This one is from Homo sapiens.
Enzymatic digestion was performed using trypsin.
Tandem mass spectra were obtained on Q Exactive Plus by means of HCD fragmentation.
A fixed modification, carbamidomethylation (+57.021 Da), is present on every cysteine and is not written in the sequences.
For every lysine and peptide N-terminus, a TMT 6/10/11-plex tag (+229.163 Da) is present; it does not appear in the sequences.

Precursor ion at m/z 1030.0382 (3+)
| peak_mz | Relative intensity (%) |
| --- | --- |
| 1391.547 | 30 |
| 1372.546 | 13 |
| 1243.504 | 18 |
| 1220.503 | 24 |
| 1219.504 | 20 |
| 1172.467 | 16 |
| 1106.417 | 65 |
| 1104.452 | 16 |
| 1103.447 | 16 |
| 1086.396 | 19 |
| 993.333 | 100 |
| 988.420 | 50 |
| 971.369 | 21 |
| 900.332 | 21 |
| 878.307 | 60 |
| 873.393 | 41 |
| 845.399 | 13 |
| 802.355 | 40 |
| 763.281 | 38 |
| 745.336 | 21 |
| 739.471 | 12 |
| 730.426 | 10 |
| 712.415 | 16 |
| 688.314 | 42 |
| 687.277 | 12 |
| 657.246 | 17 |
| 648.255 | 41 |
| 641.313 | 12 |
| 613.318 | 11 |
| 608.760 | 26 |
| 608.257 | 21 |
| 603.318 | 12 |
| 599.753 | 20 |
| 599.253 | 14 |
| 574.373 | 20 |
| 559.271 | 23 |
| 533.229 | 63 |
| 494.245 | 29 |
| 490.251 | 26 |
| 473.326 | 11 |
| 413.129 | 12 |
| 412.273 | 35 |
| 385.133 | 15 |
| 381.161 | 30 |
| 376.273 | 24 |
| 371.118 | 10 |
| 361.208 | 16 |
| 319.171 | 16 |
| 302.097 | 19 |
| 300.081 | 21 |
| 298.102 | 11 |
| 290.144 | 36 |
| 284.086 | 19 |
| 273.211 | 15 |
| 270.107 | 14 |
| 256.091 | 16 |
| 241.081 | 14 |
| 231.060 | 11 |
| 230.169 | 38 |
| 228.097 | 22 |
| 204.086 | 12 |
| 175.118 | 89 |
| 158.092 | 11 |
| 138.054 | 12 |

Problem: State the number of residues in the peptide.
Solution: 25 residues.

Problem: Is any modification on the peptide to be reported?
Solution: Yes. To report: phosphorylation on S3 and phosphorylation on S10.

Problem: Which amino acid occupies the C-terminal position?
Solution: Arginine (R)

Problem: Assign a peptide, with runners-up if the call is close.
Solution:
1. MES(+79.97)EGGADDS(+79.97)AEEGDLLDDDDNEDR 99%

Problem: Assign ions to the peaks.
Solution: y1-NH3 at 158.092 | y1 at 175.118 | intact tag at 230.169 | internal DD at 231.060 | y2 at 290.144 | internal ADD at 302.097 | b1 at 361.208 | b2 at 490.251 | y4 at 533.229 | b3-H3PO4 at 559.271 | y5 at 648.255 | b3 at 657.246 | y12-H2O++ at 687.277 | b4-H3PO4 at 688.314 | b5-H3PO4 at 745.336 | y6 at 763.281 | b6-H3PO4 at 802.355 | b7-H3PO4 at 873.393 | y7 at 878.307 | b6 at 900.332 | b7 at 971.369 | b8-H3PO4 at 988.420 | y8 at 993.333 | b8 at 1086.396 | b9-H3PO4 at 1103.447 | b9-H3PO4 iso1 at 1104.452 | y9 at 1106.417 | y10 at 1219.504 | y10 iso1 at 1220.503 | y12 at 1391.547

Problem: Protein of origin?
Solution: Heterogeneous nuclear ribonucleoproteins C1/C2 (HNRNPC, P07910), residues 251 to 275.